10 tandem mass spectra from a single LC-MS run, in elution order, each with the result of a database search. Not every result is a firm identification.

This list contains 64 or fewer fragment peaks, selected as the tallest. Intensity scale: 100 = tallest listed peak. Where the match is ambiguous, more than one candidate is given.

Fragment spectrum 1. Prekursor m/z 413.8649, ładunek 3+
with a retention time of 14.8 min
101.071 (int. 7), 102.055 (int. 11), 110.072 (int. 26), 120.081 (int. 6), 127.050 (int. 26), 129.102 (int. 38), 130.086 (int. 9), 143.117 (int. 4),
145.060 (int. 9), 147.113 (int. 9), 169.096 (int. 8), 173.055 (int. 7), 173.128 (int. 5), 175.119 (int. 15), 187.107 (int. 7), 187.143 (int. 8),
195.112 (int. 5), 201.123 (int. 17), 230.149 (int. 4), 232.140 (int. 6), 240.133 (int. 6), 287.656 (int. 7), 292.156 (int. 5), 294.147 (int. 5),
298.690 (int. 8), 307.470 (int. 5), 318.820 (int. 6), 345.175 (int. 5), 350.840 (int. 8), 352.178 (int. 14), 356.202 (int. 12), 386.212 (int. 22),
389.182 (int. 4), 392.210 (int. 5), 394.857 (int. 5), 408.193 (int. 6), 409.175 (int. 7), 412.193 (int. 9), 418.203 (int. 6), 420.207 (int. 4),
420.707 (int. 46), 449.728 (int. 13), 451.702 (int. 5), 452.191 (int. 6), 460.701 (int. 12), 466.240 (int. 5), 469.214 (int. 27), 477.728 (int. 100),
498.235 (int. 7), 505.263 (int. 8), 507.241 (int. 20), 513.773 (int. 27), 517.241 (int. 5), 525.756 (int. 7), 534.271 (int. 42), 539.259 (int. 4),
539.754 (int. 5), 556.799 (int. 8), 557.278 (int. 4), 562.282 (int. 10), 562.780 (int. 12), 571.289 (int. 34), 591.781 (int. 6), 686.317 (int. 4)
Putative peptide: GDINHERGE(cam)R, likely
Annotated peaks:
102.055,immonium E
110.072,immonium H
145.060,a2
173.055,b2
175.119,y1
287.656,y4 2+
318.820,y7 3+
352.178,y5 2+
394.857,y9 3+
408.193,parent-NH3 3+
412.193,y6-NH3 2+
418.203,y3
420.707,y6 2+
469.214,y7-NH3 2+
477.728,y7 2+
525.756,y8-NH3 2+
534.271,y8 2+
557.278,y4-NH3
591.781,y9 2+
686.317,y5-NH3

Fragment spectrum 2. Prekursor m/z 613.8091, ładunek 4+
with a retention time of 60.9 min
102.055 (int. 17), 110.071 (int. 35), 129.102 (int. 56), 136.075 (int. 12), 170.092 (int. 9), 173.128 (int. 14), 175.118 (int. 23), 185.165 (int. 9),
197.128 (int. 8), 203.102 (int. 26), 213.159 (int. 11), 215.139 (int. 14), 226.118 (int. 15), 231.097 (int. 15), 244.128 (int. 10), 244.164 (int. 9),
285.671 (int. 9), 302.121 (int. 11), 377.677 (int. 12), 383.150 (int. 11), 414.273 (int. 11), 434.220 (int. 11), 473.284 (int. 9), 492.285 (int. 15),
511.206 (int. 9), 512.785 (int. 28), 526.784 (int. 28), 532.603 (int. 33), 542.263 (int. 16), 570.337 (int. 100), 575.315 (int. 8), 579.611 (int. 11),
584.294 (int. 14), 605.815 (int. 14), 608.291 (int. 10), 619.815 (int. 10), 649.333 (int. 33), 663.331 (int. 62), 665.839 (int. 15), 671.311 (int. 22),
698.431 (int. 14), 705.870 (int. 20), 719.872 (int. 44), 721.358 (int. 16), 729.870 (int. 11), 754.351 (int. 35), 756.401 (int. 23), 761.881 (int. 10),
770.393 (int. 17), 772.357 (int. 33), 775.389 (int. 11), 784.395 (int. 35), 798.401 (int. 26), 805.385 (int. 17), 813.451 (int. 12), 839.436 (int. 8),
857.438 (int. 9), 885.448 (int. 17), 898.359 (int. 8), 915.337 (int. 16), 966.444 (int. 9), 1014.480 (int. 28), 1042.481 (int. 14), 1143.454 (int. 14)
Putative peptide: RQEGAETLELSADGRPVTT(fo)HTR, unlikely; alternatively RQEGAETLELSADGRPVTTHT(fo)R, unlikely; alternatively RQEGAETLELSADGRPVT(fo)THTR, unlikely
Too few site-determining ions to place the modification firmly.
Protein match: Vesicular glutamate transporter 1 (Slc17a7, Q3TXX4)
Annotated peaks, assuming the first:
102.055,immonium E
110.071,immonium H
175.118,y1
377.677,b7-H2O 2+
434.220,b8-H2O 2+
526.784,y9 2+
542.263,b5
584.294,y10 2+
619.815,y11 2+
663.331,y12 2+
671.311,b6
719.872,y13 2+
754.351,b7-H2O
772.357,b7
775.389,y14-H2O 2+
784.395,y14 2+
839.436,y7
885.448,b8
1014.480,b9

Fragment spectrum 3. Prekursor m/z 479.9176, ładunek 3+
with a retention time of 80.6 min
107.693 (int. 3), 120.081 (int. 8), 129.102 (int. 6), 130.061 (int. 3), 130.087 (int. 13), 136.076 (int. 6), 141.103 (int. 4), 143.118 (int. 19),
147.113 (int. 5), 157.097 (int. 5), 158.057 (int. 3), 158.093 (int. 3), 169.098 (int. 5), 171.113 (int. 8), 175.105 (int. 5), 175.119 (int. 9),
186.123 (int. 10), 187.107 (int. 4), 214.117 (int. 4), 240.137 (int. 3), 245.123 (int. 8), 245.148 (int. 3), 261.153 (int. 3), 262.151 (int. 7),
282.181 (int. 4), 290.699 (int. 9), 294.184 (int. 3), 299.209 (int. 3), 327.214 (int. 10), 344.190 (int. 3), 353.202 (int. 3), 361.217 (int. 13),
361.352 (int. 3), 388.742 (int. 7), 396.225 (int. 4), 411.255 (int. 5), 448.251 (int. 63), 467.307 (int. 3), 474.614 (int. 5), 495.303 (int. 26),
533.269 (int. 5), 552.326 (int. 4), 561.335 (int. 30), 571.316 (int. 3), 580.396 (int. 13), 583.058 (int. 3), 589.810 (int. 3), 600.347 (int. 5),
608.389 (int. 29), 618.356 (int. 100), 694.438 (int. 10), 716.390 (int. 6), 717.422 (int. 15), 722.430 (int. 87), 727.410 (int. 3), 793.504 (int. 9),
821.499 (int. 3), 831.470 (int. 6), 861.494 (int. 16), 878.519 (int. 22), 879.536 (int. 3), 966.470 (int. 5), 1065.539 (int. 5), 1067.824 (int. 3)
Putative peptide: TTGIVETH(cam)FTFK, unlikely; alternatively TTGIVE(cam)THFTFK, unlikely
Too few site-determining ions to place the modification firmly.
Annotated peaks, assuming the first:
120.081,immonium F
129.102,y1-H2O
130.087,y1-NH3
147.113,y1
175.105,a2
294.184,y2
533.269,y8 2+
589.810,y9 2+
966.470,y7
1065.539,y8

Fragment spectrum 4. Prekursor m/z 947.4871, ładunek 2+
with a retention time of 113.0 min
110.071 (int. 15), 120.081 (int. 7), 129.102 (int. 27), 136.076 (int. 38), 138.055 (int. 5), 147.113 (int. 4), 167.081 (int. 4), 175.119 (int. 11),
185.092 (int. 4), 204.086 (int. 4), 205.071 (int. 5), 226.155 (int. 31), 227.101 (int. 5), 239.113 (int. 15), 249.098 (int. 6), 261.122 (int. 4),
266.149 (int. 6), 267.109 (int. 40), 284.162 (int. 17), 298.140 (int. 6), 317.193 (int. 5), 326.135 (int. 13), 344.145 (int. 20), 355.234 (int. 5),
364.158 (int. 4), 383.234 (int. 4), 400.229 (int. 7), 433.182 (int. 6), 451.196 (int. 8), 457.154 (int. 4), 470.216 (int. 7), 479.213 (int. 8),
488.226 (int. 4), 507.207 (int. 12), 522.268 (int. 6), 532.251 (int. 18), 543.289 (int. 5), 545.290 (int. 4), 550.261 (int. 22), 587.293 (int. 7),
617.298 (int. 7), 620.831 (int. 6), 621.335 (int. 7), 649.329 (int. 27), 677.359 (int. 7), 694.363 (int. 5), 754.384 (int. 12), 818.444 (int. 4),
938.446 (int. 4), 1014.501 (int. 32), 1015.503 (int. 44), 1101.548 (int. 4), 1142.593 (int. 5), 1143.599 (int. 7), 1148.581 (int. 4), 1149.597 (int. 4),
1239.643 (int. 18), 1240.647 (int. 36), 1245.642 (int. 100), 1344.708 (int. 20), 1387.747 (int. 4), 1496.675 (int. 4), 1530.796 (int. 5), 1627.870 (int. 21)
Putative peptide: (fo)-THPSVVPGC(cam)IAFSLPQR, possible; alternatively T(fo)HPSVVPGC(cam)IAFSLPQR, unlikely
Too few site-determining ions to place the modification firmly.
Protein match: Vesicle-fusing ATPase (Nsf, P46460)
Annotated peaks, assuming the first:
110.071,immonium H
120.081,immonium F
167.081,internal PS-H2O
175.119,y1
185.092,internal PS
239.113,a2
249.098,b2-H2O
266.149,internal PSV-H2O
267.109,b2
284.162,internal PSV
364.158,b3
400.229,y3
433.182,b4-H2O
451.196,b4
522.268,a5
532.251,b5-H2O
550.261,b5
621.335,a6
649.329,b6
818.444,y7
1148.581,y10
1245.642,y11
1344.708,y12
1530.796,y14
1627.870,y15

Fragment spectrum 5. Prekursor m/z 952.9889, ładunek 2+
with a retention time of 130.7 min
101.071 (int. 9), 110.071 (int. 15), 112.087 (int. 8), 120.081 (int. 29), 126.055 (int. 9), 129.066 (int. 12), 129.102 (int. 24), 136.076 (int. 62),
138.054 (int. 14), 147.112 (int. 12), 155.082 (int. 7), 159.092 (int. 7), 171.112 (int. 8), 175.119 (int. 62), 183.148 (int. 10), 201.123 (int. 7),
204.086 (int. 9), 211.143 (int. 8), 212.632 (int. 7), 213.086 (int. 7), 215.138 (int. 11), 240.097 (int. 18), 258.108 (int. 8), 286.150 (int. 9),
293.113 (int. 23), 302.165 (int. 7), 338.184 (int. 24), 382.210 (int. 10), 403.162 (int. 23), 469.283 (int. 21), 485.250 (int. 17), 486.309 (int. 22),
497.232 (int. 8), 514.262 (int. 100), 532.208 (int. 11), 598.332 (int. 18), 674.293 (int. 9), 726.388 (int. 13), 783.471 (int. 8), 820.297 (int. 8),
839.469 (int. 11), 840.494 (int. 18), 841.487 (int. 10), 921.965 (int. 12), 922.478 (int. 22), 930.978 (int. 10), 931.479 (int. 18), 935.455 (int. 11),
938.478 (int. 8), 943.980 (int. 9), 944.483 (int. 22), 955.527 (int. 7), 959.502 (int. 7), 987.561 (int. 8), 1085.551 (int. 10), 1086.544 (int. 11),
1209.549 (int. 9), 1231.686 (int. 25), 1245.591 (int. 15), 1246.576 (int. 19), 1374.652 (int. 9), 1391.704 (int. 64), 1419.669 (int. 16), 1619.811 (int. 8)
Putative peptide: (fo)-TRLDC(cam)PFFGSPIPTLR, probable
Modified residues: formylation on the N-terminus and carbamidomethylation on C5 | Elemental formula: C86H133N23O24S | Calculated mass: 1903.9615 Da | Matched intensity: 47% | Bond coverage: 9 of 15 | Protein match: Neurofascin (Nfasc, Q810U3) | Order taken from the database: T1-R2, L3-D4, P6-F7, P11-I12, P13-L15
Annotated peaks:
112.087,immonium R-NH3
120.081,immonium F
175.119,y1
183.148,internal PI-CO
211.143,internal PI
215.138,internal TL
286.150,b2
382.210,b3-NH3
469.283,y4-NH3
486.309,y4
497.232,b4-NH3
514.262,b4
674.293,b5
783.471,y7
840.494,y8
943.980,parent-H2O 2+
944.483,parent-NH3 2+
987.561,y9
1209.549,b10
1231.686,y11
1391.704,y12
1419.669,b12
1619.811,y14

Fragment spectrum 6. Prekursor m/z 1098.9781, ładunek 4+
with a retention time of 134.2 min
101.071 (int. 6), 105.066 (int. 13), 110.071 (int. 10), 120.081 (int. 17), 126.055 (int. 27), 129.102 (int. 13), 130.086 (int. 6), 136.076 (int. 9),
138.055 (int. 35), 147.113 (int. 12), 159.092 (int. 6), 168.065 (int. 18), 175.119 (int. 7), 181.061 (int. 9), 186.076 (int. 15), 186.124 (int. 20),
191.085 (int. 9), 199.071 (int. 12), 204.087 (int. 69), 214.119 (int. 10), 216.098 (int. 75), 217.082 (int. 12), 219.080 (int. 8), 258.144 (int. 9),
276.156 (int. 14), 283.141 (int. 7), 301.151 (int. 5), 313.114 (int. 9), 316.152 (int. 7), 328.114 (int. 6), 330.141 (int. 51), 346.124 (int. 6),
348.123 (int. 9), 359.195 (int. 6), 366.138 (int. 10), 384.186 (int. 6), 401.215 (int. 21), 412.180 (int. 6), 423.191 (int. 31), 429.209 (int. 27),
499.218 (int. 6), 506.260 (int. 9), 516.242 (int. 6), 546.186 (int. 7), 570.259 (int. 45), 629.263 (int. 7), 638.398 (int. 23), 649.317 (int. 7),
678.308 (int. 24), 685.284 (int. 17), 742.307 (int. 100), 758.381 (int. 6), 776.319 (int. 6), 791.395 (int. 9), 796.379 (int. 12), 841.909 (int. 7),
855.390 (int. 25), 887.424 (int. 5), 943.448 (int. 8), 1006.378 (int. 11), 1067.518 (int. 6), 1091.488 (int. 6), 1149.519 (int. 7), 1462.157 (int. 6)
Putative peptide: SQNVSMESEVYDTPENIVHGSGSQLFDHVAEC(triox)LGDFM(ox)EK, possible
Annotated peaks:
101.071,immonium Q
110.071,immonium H
120.081,immonium F
129.102,y1-H2O
130.086,y1-NH3
136.076,immonium Y
147.113,y1
186.124,internal NV-CO
191.085,internal SM-CO
199.071,b2-NH3
214.119,internal NV
216.098,b2
217.082,internal ES
219.080,internal SM
258.144,y2-H2O
276.156,y2
283.141,internal NVS-H2O
301.151,internal NVS
313.114,b3-NH3
316.152,internal SEV
328.114,internal ESE-H2O
330.141,b3
346.124,internal ESE
348.123,internal SME
359.195,y3-CH4SO
401.215,a4
412.180,b4-NH3
423.191,y3
429.209,b4
499.218,b5-NH3
506.260,y4-CH4SO
516.242,b5
570.259,y4
678.308,y6-CH4SO
685.284,y5
742.307,y6
776.319,b7
791.395,y7-CH4SO
855.390,y7
1006.378,y8
1462.157,y26 2+

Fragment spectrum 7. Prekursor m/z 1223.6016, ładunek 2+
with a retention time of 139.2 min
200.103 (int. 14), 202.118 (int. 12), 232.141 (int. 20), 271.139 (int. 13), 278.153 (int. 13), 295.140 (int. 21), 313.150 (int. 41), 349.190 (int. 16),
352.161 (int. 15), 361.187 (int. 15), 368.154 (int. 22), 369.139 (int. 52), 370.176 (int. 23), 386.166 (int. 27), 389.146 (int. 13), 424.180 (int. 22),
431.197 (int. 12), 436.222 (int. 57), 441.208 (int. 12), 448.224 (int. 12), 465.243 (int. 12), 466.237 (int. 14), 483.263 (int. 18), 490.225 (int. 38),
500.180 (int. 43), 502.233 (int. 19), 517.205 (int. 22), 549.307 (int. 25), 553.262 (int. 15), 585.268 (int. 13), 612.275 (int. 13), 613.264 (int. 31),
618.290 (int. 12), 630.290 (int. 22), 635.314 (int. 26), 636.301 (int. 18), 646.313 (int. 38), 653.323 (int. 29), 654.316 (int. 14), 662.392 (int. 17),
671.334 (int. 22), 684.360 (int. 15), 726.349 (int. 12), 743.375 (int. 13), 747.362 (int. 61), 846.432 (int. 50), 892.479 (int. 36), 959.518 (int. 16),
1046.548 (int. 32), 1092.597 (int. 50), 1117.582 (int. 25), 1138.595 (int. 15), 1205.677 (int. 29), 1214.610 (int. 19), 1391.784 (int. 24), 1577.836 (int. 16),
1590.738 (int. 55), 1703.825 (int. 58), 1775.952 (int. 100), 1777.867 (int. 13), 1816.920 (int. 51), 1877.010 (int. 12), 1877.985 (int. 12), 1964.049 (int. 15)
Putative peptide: QAADMILLD(-h2o)DNFASIVTGVEEGR, possible; alternatively QAADMILLDD(-h2o)NFASIVTGVEEGR, possible
Too few site-determining ions to place the modification firmly.
Annotated peaks, assuming the first:
200.103,b2
232.141,y2
271.139,b3
361.187,y3
368.154,b4-H2O
369.139,b4-NH3
386.166,b4
389.146,internal AADM
431.197,internal ADMI
490.225,y4
500.180,b5-NH3
517.205,b5
612.275,b6-H2O
613.264,b6-NH3
630.290,b6
646.313,y6
726.349,b7-NH3
743.375,b7
747.362,y7
846.432,y8
959.518,y9
1046.548,y10
1117.582,y11
1590.738,y15
1703.825,y16
1816.920,y17

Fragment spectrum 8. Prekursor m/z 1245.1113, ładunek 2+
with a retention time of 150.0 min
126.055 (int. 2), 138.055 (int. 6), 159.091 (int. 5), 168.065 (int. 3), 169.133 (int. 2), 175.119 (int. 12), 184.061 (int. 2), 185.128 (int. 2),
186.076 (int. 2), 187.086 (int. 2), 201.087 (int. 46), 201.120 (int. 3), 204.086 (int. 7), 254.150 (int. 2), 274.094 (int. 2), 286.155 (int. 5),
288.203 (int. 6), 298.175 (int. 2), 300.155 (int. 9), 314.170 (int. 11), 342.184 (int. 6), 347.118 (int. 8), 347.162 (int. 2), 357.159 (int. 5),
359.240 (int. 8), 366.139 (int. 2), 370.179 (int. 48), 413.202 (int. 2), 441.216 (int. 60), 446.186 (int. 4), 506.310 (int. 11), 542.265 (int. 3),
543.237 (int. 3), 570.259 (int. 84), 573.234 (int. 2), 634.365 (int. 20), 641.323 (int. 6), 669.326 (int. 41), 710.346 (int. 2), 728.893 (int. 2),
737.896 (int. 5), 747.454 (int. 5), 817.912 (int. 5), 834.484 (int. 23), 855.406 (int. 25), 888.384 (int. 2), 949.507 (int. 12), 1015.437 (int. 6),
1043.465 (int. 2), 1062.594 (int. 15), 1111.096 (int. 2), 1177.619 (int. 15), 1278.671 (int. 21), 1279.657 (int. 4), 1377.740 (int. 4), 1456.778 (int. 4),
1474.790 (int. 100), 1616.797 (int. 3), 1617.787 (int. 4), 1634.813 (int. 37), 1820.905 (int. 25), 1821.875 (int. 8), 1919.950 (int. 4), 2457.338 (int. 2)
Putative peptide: C(pyrocam)LIAEVWC(cam)PVTDLDSIQFALR, likely
Annotated peaks:
159.091,immonium W
175.119,y1
185.128,internal IA
201.087,internal AE
286.155,internal VW
288.203,y2
298.175,internal PVT
300.155,internal AEV
314.170,internal IAE
342.184,a3
347.118,internal WC(cam)
357.159,internal C(cam)PV
359.240,y3
370.179,b3
413.202,internal PVTD
441.216,b4
446.186,internal VWC(cam)
506.310,y4
542.265,a5
543.237,internal VWC(cam)P
570.259,b5
634.365,y5
669.326,b6
728.893,y13-H2O 2+
737.896,y13 2+
747.454,y6
817.912,y14 2+
834.484,y7
855.406,b7
949.507,y8
1015.437,b8
1062.594,y9
1177.619,y10
1278.671,y11
1377.740,y12
1456.778,y13-H2O
1474.790,y13
1616.797,y14-H2O
1617.787,y14-NH3
1634.813,y14
1820.905,y15
1919.950,y16

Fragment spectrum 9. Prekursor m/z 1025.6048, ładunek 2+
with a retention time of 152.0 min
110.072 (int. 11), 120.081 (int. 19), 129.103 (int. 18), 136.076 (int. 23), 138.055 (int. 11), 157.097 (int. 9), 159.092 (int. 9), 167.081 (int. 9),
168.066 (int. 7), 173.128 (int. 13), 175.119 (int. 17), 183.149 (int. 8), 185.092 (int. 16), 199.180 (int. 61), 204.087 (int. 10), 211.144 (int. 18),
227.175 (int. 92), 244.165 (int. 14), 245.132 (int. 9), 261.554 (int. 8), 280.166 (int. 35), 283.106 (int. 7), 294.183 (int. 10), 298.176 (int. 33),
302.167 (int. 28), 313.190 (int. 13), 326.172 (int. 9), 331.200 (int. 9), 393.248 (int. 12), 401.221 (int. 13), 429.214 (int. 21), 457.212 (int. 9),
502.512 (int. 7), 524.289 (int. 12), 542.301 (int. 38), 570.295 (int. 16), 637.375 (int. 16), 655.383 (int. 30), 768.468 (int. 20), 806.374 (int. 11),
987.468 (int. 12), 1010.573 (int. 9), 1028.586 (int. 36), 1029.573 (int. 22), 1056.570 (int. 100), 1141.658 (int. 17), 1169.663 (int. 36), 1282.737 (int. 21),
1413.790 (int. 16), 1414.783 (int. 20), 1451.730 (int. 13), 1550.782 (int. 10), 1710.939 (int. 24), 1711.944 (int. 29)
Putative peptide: IILPSLMLLPLTWLS(fo)SPK, unlikely; alternatively IILPSLMLLPLT(fo)WLSSPK, unlikely
Too few site-determining ions to place the modification firmly.
Annotated peaks, assuming the first:
129.103,y1-H2O
159.092,immonium W
199.180,a2
227.175,b2
244.165,y2
280.166,internal LPS-H2O
298.176,internal LPS
313.190,y3-H2O
331.200,y3
401.221,internal LTW
429.214,internal PSLM
542.301,internal PSLML
655.383,internal PSLMLL
768.468,b7
1056.570,y9
1169.663,y10
1282.737,y11
1413.790,y12
1414.783,y12 isotope
1710.939,y15
1711.944,y15 isotope

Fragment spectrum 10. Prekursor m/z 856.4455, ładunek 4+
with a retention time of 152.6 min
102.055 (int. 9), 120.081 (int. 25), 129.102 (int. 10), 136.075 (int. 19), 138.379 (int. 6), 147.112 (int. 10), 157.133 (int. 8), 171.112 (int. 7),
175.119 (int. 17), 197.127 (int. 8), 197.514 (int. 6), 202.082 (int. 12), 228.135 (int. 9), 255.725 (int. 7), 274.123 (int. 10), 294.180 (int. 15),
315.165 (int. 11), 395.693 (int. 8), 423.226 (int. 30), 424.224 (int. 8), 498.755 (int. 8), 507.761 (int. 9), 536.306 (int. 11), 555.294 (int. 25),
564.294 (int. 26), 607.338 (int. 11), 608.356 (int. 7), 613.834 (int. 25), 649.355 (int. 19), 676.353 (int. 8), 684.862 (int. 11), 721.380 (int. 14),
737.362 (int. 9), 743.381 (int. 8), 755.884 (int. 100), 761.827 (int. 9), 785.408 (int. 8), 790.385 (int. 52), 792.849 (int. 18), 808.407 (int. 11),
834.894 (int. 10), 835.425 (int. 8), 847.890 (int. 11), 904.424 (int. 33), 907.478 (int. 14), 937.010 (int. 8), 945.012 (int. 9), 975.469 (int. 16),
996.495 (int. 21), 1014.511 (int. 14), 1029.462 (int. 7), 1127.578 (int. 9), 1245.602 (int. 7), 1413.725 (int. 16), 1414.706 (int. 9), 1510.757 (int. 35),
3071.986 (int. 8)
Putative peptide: NN(deam)LKEAIETIVAAMSNLVPPVELANPENQFR, possible; alternatively N(deam)NLKEAIETIVAAMSNLVPPVELANPENQFR, possible
Too few site-determining ions to place the modification firmly.
Protein match: Guanine nucleotide-binding protein G(s) subunit alpha isoforms XLas (Gnas, Q6R0H7)
Annotated peaks, assuming the first:
102.055,immonium E
120.081,immonium F
171.112,internal VA
175.119,y1
197.127,internal VP
202.082,a2
228.135,internal NL
274.123,internal AAM
294.180,internal VPP
315.165,a3
395.693,y6 2+
423.226,internal PPVE
498.755,b9-H2O 2+
507.761,b9 2+
536.306,internal PPVEL
555.294,b10-H2O 2+
564.294,y4
613.834,b11 2+
649.355,b12 2+
676.353,b13-NH3 2+
684.862,b13 2+
755.884,y13 2+
785.408,b15-NH3 2+
790.385,y6
904.424,y7
907.478,b17 2+
975.469,y8
996.495,b9-H2O
1014.511,b9
1127.578,b10
1413.725,y12
1510.757,y13

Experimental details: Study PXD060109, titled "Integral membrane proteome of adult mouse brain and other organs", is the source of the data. The sample analysed here came from Mus musculus. Sample conditions: genotype: wild type; material: forebrain; extract: integral membrane fraction (carbonate-extracted); time: adult. The proteins had been digested by trypsin.